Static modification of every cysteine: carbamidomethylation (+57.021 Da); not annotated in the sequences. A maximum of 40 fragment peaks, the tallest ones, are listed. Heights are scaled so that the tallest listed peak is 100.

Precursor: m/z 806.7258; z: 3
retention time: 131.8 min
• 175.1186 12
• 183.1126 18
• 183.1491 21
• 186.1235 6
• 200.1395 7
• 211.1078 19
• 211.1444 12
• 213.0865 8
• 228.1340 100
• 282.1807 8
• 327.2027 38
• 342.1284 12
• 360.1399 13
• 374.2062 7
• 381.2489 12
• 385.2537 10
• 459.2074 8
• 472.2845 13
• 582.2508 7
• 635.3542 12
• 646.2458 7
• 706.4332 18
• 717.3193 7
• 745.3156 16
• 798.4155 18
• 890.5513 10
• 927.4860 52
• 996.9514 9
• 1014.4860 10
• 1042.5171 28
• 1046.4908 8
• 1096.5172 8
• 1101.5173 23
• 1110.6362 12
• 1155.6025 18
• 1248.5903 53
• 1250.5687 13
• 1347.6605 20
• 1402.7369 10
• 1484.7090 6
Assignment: LNVVYTEDHVFSSEYYSPLR (99%)
Formula: C111H160N26O35; Calculated monoisotopic mass: 2417.1539 Da; Mass error: +0.7 ppm; Bonds covered: 13 of 19; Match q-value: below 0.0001; Protein match: Ras GTPase-activating protein 3 (Rasa3, Q60790); Location: 285-304; Neutral mass: 2417.156 Da; Stretches of unproven order: L1-N2, Y5-D8, S13-E14, P18-L19
Explained peaks: {"175.1186": "y1", "183.1491": "int. PL-28", "200.1395": "a2", "211.1078": "b2-17", "211.1444": "int. PL", "228.1340": "b2", "327.2027": "b3", "385.2537": "y3", "472.2845": "y4", "635.3542": "y5", "798.4155": "y6", "996.9514": "y16^2+", "1014.4860": "y8", "1046.4908": "y17^2+", "1101.5173": "y9", "1248.5903": "y10", "1347.6605": "y11", "1484.7090": "y12"}
Further peaks fit a co-eluting peptide: ETEVIDPQDLLEGR (2+), giving b3 360.1399, b4 459.2074, y8 927.4860, y9 1042.5171, y10 1155.6025

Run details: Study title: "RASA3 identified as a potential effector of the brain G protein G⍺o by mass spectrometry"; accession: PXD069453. Sample source (organism): Mus musculus. Recorded for this sample: material: whole brain lysate immunoprecipitate; treatment: anti-Gαo IP, GTPγS; dose: 100 µM nucleotide; extract: gel plug in-gel tryptic digest. Enzymatic digestion was performed using trypsin. Instrument used: Q Exactive Plus.